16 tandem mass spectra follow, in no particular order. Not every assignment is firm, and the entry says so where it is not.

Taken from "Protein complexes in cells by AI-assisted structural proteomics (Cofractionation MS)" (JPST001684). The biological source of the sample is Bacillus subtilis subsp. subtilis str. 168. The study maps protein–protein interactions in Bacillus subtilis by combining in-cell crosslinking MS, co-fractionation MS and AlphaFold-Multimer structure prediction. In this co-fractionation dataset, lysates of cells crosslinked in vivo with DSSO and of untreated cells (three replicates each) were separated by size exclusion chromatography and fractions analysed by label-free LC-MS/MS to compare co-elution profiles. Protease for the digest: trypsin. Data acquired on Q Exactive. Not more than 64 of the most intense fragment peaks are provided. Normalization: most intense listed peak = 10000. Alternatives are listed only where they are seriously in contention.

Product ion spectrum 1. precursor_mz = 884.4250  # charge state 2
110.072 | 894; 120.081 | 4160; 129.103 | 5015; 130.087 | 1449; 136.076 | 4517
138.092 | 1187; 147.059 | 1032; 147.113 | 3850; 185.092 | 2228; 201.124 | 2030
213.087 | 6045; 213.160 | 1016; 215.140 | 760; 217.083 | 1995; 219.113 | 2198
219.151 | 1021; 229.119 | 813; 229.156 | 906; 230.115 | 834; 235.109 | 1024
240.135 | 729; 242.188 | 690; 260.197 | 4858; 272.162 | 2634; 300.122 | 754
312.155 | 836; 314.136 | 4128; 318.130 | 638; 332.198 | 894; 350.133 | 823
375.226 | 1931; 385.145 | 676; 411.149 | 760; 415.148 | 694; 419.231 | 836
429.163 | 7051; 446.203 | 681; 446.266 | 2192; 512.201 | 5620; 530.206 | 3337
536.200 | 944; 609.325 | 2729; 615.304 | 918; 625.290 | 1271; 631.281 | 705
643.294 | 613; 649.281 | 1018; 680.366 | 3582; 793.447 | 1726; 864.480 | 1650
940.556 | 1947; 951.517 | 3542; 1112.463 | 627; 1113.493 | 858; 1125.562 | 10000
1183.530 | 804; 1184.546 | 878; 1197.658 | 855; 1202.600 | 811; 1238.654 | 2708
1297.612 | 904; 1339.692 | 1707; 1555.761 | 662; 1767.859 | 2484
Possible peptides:
* PDTDTIC[+71.0371]SAIAYADLK (0.90)
Species: Bacillus subtilis
Measured neutral mass: 1766.835 Da
Peak identities: 129.10 (y1-H2O); 130.09 (y1-NH3); 136.08 (Y immonium); 147.11 (y1); 185.09 (a2); 201.12 (int(DL-CO)); 213.09 (b2); 215.14 (int(TI)); 217.08 (int(DT)); 229.12 (int(DL)); 235.11 (int(AY)); 242.19 (y2-H2O); 260.20 (y2); 272.16 (int(SAI)); 300.12 (int(TDT-H2O)); 314.14 (b3); 318.13 (int(TDT)); 350.13 (int(YAD)); 375.23 (y3); 411.15 (b4-H2O); 419.23 (int(AIAY)); 429.16 (b4); 446.27 (y4); 512.20 (b5-H2O); 530.21 (b5); 609.33 (y5); 615.30 (a6); 625.29 (b6-H2O); 643.29 (b6); 680.37 (y6); 793.45 (y7); 864.48 (y8); 951.52 (y9); 1125.56 (y10); 1238.65 (y11); 1339.69 (y12); 1555.76 (y14); 1767.86 (precursor)

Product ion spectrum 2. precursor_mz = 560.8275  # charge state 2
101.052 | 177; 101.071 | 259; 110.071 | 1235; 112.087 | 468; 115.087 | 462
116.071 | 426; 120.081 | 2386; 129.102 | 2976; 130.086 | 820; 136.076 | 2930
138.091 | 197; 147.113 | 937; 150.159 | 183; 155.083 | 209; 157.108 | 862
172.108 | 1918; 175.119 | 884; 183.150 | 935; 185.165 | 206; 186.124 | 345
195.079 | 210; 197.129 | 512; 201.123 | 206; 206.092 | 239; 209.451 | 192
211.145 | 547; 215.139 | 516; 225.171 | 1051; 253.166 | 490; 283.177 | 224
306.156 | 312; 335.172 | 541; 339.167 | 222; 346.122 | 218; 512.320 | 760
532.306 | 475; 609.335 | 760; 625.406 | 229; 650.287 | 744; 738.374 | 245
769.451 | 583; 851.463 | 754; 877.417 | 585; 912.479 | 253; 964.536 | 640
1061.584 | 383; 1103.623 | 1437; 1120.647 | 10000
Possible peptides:
* RLIEIGSYR(+14.02) (0.85)
Formula: C50H85N15O14
Intensity explained: 48%
Bond coverage: 6 of 8
Species: Bacillus subtilis
Measured neutral mass: 1119.640 Da
Peak identities: 112.09 (R-NH3 immonium); 136.08 (Y immonium); 172.11 (y1-NH3); 253.17 (b2-NH3); 335.17 (y2-NH3); 512.32 (b4); 609.34 (y5); 625.41 (b5); 738.37 (y6); 769.45 (b7); 851.46 (y7); 964.54 (y8); 1120.65 (precursor)

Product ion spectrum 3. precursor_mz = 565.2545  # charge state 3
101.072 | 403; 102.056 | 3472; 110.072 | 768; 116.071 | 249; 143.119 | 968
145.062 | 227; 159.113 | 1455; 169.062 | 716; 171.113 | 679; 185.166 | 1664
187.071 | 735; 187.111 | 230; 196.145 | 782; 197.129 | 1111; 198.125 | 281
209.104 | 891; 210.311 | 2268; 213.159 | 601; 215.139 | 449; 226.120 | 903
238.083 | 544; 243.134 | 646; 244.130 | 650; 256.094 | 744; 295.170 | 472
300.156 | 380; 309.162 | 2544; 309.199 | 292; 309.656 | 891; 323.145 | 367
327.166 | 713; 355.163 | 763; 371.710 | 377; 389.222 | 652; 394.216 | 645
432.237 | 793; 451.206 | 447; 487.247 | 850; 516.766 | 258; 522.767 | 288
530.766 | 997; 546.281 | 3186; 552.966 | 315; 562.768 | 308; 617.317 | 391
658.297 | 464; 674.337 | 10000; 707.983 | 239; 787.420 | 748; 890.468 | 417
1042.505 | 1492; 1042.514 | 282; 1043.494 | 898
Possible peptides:
* NWDTC[+71.0371]SELGNQLDK (0.25)
Measured neutral mass: 1692.742 Da
Peak identities: 243.13 (y4-H2O(2+)); 300.16 (y5-H2O(2+)); 309.16 (y5(2+)); 394.22 (y7(2+)); 617.32 (y5); 674.34 (y6); 787.42 (y7)

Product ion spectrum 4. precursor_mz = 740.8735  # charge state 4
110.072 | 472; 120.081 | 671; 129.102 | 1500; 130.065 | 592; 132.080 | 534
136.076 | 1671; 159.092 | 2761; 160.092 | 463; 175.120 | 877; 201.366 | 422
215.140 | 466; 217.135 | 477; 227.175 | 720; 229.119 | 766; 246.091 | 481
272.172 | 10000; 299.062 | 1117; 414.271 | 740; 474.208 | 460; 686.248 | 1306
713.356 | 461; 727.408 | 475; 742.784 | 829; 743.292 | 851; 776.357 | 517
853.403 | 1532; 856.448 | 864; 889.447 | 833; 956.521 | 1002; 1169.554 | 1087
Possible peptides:
* RVLDAFSHQDYPFEWLVEDLNIPR at M+1 (0.90)
Formula: C137H199N35O39
Intensity explained: 61%
Bond coverage: 6 of 23
Species: Bacillus subtilis
Measured neutral mass: 2959.465 Da (M+1 peak)
Peak identities: 110.07 (H immonium); 120.08 (b2-NH3(2+)); 136.08 (Y immonium); 159.09 (W immonium); 175.12 (y1); 229.12 (int(LD)); 272.17 (y2); 727.41 (y6); 853.40 (b14(2+)); 856.45 (y7); 1169.55 (b10)

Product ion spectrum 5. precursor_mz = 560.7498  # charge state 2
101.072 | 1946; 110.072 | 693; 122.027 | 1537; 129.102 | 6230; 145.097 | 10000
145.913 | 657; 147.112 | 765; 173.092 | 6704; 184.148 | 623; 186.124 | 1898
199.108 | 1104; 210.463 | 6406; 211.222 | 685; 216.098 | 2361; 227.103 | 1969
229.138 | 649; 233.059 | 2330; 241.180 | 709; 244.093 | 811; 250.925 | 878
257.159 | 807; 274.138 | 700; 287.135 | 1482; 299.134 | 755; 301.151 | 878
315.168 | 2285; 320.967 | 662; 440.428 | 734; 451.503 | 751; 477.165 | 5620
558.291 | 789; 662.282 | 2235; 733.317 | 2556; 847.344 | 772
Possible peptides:
* TATNAGKPEEC (0.90)
Species: Bacillus subtilis
Measured neutral mass: 1119.485 Da
Peak identities: 122.03 (y1); 145.10 (a2); 173.09 (b2); 186.12 (int(GK)); 199.11 (int(PE-CO)); 216.10 (int(TN)); 227.10 (int(PE)); 233.06 (y2-H2O); 257.16 (int(AGK)); 274.14 (b3); 287.14 (int(ATN)); 477.17 (y4); 662.28 (y6); 733.32 (y7)

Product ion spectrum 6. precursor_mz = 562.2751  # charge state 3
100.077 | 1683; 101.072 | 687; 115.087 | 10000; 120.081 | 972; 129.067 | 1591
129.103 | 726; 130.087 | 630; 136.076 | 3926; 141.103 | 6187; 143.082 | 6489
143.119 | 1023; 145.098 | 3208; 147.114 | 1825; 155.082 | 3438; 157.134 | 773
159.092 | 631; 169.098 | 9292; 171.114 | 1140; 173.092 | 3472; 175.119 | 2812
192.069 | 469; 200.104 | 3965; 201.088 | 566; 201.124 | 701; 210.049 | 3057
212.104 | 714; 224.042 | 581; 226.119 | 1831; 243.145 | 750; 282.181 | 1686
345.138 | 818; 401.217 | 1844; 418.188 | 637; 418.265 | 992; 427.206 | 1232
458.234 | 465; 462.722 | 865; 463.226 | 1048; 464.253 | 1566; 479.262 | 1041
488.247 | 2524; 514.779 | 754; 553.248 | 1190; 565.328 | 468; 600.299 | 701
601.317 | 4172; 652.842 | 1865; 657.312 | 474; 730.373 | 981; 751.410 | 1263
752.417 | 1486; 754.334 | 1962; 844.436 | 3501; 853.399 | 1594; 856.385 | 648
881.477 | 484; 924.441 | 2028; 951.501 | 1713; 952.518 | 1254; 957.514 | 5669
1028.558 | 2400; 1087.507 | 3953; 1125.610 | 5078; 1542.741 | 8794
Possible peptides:
* AAGATDIYAVELSPER plus a sodium ion in place of a proton (+21.982 Da), site not determined (0.90)
Species: Bacillus subtilis
Measured neutral mass: 1683.803 Da
Peak identities: 115.09 (a2); 136.08 (Y immonium); 143.08 (b2); 175.12 (y1); 200.10 (b3); 401.22 (y3); 488.25 (y4); 730.37 (y6); 856.39 (b9); 1542.74 (y14)

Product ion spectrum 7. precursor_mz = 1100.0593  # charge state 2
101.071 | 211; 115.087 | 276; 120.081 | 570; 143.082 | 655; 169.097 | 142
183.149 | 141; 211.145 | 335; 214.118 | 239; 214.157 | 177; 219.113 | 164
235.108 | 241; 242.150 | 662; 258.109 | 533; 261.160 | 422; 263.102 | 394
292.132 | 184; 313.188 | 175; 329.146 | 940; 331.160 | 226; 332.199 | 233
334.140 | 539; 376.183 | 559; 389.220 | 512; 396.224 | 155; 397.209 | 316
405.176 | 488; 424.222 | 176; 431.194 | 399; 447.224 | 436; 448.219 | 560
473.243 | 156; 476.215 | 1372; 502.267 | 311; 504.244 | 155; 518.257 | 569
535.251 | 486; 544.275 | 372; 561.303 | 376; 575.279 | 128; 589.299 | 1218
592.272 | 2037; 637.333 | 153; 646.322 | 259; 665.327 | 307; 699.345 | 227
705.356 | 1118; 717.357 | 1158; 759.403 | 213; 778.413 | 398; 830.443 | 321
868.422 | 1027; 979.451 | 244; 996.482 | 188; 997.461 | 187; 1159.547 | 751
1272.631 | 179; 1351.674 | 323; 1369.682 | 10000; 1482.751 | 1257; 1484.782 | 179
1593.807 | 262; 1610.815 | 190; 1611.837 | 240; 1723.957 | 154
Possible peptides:
* AAADFLQIPLYQYLGGFN(-17.03)SK (0.70)
Measured neutral mass: 2198.104 Da
Peak identities: 101.07 (Q immonium); 115.09 (a2); 120.08 (F immonium); 143.08 (b2); 183.15 (int(IP-CO)); 211.15 (int(IP)); 214.12 (b3); 214.16 (int(LQ-CO)); 235.11 (int(DF-CO)); 242.15 (int(LQ)); 258.11 (int(AAD)); 261.16 (int(FL)); 263.10 (int(DF)); 292.13 (int(YQ)); 329.15 (b4); 331.16 (y3); 334.14 (int(ADF)); 389.22 (int(FLQ)); 405.18 (int(AADF)); 447.22 (int(ADFL)); 448.22 (a5); 476.22 (b5); 502.27 (int(PLYQ)); 504.24 (int(DFLQ)); 535.25 (y5); 561.30 (a6); 589.30 (b6); 592.27 (y6); 665.33 (int(PLYQY)); 699.35 (b7-H2O); 705.36 (y7); 717.36 (b7); 778.41 (int(PLYQYL)); 830.44 (b8); 868.42 (y8); 979.45 (y9-NH3); 996.48 (y9); 1159.55 (y10); 1272.63 (y11); 1351.67 (y12-H2O); 1369.68 (y12); 1482.75 (y13); 1593.81 (y14-NH3); 1610.82 (y14)

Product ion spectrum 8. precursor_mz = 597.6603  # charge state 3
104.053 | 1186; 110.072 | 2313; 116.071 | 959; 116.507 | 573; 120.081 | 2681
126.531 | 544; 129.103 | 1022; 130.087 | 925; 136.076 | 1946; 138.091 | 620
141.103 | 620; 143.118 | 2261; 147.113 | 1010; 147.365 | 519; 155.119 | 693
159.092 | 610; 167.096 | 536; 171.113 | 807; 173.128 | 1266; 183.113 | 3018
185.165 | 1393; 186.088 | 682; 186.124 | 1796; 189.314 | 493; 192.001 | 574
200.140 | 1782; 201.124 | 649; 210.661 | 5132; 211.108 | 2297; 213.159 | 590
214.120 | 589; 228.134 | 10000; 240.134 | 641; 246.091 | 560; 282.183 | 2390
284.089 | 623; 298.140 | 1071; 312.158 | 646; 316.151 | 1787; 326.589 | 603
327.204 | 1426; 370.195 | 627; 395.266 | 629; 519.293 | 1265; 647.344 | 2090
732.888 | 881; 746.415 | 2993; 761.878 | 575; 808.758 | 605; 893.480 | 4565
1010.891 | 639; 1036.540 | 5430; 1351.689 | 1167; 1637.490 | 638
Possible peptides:
* LNVLDSIE(+14.02)FVQSERK (0.90)
Formula: C79H131N21O26
Intensity explained: 63%
Bond coverage: 9 of 14
Species: Bacillus subtilis
Measured neutral mass: 1789.959 Da
Peak identities: 120.08 (F immonium); 129.10 (y1-H2O); 130.09 (y1-NH3); 147.11 (y1); 173.13 (int(SI-CO)); 183.11 (int(SI-H2O)); 185.17 (int(VL-CO)); 186.12 (int(NV-CO)); 200.14 (a2); 201.12 (int(SI)); 211.11 (b2-NH3); 213.16 (int(VL)); 214.12 (int(NV)); 228.13 (b2); 298.14 (int(LDS-H2O)); 316.15 (int(LDS)); 327.20 (b3); 519.29 (y4); 647.34 (y5); 732.89 (y12(2+)); 746.42 (y6); 893.48 (y7); 1036.54 (y8); 1351.69 (y11)

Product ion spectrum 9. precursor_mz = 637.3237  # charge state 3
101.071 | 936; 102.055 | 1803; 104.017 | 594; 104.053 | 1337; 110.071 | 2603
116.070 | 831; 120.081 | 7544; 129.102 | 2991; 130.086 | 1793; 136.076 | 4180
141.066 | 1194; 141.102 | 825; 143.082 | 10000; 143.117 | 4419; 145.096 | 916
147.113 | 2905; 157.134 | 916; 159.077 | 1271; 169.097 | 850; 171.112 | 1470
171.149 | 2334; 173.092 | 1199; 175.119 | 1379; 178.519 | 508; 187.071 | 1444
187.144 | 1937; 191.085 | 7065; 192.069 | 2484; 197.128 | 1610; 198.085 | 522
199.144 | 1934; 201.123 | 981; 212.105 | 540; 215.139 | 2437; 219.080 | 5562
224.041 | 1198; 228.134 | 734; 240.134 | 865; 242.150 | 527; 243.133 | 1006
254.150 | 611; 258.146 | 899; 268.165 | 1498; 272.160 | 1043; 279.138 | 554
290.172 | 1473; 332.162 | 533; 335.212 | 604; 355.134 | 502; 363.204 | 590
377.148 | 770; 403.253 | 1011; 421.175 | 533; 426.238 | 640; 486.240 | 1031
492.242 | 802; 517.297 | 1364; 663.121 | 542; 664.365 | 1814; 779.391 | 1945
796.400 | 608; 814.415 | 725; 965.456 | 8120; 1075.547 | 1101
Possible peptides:
* SMITALGTGIGEDFNLE(+14.02)K (0.90)
Formula: C83H136N20O29S
Intensity explained: 45%
Bond coverage: 9 of 17
Species: Bacillus subtilis
Measured neutral mass: 1908.949 Da
Peak identities: 102.06 (E immonium); 104.05 (M immonium); 120.08 (F immonium); 129.10 (y1-H2O); 130.09 (y1-NH3); 147.11 (y1); 191.09 (a2); 219.08 (b2); 228.13 (int(GIG)); 242.15 (int(ALG)); 272.16 (y2-H2O); 290.17 (y2); 332.16 (b3); 403.25 (y3); 486.24 (b5-H2O); 517.30 (y4); 664.37 (y5); 779.39 (y6); 814.42 (b9-H2O); 965.46 (y8)

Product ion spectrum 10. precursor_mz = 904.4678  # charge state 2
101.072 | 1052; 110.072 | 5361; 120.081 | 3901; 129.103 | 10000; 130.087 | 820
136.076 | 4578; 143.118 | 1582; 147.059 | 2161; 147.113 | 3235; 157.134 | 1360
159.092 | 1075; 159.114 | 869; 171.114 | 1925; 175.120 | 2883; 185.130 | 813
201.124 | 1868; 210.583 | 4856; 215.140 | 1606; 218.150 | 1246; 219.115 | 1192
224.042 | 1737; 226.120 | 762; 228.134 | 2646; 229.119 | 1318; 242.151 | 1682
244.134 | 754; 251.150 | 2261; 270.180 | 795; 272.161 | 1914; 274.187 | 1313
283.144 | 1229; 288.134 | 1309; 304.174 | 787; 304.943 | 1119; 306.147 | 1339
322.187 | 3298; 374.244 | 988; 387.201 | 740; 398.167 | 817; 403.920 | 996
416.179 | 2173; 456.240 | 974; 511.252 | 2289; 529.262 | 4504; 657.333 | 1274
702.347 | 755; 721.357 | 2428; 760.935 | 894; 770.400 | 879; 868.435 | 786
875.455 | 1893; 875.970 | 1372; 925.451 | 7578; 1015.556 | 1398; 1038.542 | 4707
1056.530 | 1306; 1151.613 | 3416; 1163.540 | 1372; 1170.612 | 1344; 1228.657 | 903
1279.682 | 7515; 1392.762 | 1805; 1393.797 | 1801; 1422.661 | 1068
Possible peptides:
* N(+0.98)GDKIQLIGFGNFEVR (0.98)
Formula: C81H126N22O25
Intensity explained: 37%
Bond coverage: 10 of 15
Species: Bacillus subtilis
Measured neutral mass: 1806.921 Da
Peak identities: 101.07 (Q immonium); 120.08 (F immonium); 175.12 (y1); 274.19 (y2); 398.17 (b4-H2O); 416.18 (b4); 511.25 (b5-H2O); 529.26 (b5); 657.33 (b6); 721.36 (y6); 760.94 (y13(2+)); 770.40 (b7); 868.44 (y7); 925.45 (y8); 1038.54 (y9); 1151.61 (y10); 1279.68 (y11); 1392.76 (y12)

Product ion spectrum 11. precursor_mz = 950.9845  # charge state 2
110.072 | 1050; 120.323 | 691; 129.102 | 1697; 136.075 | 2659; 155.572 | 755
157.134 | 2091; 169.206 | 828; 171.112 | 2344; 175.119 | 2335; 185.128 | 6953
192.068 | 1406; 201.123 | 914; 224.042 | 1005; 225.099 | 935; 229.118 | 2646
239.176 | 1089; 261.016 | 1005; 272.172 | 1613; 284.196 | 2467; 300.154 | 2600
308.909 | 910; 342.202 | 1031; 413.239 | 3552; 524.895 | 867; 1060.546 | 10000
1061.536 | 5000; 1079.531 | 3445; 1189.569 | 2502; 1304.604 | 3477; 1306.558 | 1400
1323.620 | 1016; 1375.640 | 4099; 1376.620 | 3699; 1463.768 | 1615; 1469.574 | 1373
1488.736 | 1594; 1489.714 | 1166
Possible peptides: unknown
Measured neutral mass: 1899.954 Da

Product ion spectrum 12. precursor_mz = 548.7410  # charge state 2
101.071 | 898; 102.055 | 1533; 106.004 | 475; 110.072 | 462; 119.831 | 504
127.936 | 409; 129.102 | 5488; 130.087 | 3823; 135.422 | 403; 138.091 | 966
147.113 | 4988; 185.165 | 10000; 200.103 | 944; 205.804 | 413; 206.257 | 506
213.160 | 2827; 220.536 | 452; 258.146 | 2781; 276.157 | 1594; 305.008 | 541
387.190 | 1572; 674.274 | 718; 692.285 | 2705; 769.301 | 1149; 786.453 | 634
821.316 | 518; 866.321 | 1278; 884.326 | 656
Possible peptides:
* VIDPENEEK and an aluminium ion in place of three protons (+23.958 Da), position not fixed by the fragments (0.90)
Species: Bacillus subtilis
Measured neutral mass: 1095.467 Da
Peak identities: 102.06 (E immonium); 129.10 (y1-H2O); 130.09 (y1-NH3); 147.11 (y1); 185.17 (a2); 213.16 (b2); 258.15 (y2-H2O); 276.16 (y2); 387.19 (y3-H2O); 674.27 (b6-H2O); 692.29 (b6); 769.30 (y6); 821.32 (b7); 866.32 (y7-H2O); 884.33 (y7)

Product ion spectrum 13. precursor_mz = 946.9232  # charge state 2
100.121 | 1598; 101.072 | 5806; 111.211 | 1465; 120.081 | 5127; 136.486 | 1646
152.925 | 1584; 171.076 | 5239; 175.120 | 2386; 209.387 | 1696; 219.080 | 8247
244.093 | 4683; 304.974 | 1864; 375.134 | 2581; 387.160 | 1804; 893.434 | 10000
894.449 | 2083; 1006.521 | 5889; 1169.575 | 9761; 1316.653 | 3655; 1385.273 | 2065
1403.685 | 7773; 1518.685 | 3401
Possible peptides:
* DMQDSFYITE(+14.02)ETLMR (0.45)
* DMQDSFYITEE(+14.02)TLMR (0.45)
Species: Bacillus subtilis
Measured neutral mass: 1891.832 Da
Peak identities (first sequence): 101.07 (Q immonium); 120.08 (F immonium); 175.12 (y1); 219.08 (a2); 244.09 (int(QD)); 375.13 (b3); 893.43 (y7); 1006.52 (y8); 1169.58 (y9); 1316.65 (y10); 1403.69 (y11); 1518.69 (y12)

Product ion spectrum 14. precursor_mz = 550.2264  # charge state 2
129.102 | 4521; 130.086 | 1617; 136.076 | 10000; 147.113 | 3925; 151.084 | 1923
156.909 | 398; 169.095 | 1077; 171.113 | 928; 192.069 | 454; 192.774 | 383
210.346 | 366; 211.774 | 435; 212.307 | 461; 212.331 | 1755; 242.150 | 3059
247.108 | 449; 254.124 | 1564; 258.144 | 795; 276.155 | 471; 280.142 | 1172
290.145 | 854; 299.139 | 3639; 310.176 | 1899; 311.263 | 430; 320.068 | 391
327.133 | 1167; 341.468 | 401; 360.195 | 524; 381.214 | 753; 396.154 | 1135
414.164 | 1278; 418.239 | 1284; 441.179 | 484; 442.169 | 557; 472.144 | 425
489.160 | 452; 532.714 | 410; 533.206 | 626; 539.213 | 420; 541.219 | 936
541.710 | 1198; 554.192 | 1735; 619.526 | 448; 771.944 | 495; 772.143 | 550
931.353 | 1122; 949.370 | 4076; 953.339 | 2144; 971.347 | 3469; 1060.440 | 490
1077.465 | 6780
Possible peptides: not identified
Measured neutral mass: 1098.438 Da

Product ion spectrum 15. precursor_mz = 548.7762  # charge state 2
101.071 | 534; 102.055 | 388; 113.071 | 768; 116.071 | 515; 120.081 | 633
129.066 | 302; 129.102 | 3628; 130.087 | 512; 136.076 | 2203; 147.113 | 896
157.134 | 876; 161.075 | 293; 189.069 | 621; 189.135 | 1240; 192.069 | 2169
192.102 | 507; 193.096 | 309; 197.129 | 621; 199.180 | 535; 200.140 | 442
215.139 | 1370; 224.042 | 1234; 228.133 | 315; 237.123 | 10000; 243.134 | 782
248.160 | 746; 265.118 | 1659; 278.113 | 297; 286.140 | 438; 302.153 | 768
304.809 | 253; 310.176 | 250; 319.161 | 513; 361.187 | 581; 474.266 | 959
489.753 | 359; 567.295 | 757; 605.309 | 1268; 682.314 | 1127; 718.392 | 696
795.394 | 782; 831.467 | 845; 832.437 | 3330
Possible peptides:
* TYNLMIGDR(+14.02) (0.85)
Formula: C47H77N13O15S
Intensity explained: 51%
Bond coverage: 6 of 8
Species: Bacillus subtilis
Measured neutral mass: 1095.538 Da
Peak identities: 136.08 (Y immonium); 189.14 (y1); 200.14 (int(NL-CO)); 228.13 (int(NL)); 237.12 (a2); 265.12 (b2); 278.11 (int(YN)); 286.14 (int(IGD)); 302.15 (int(MIG)); 361.19 (y3); 474.27 (y4); 605.31 (y5); 718.39 (y6); 832.44 (y7)

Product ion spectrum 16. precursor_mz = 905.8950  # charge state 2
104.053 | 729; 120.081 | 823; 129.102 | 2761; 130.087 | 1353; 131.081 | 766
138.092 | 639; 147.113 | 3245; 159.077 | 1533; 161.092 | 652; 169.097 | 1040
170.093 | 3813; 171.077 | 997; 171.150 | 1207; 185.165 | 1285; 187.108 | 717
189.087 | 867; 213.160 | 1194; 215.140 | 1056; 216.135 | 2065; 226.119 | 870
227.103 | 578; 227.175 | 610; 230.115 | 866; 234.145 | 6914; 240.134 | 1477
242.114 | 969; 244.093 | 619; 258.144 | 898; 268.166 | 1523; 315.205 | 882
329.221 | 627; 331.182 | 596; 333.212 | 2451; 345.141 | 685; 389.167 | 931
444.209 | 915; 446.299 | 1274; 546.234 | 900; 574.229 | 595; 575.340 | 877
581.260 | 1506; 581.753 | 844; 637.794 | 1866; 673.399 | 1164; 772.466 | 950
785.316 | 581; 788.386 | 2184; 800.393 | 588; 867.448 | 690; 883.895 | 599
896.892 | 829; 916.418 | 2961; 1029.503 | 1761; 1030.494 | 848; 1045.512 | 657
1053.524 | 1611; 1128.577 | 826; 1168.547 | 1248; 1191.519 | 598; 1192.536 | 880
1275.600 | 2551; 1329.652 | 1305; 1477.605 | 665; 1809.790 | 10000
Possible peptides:
* TSAEMVDWYEELVSK with an aluminium ion in place of three protons (+23.958 Da); the site is not settled (0.90)
Species: Bacillus subtilis
Measured neutral mass: 1809.775 Da
Peak identities: 104.05 (M immonium); 129.10 (y1-H2O); 130.09 (y1-NH3); 147.11 (y1); 161.09 (a2); 171.08 (b2-H2O); 189.09 (b2); 216.14 (y2-H2O); 234.15 (y2); 242.11 (b3-H2O); 315.21 (y3-H2O); 333.21 (y3); 389.17 (b4); 446.30 (y4); 575.34 (y5); 867.45 (y7); 896.89 (precursor-H2O(2+)); 1053.52 (y8)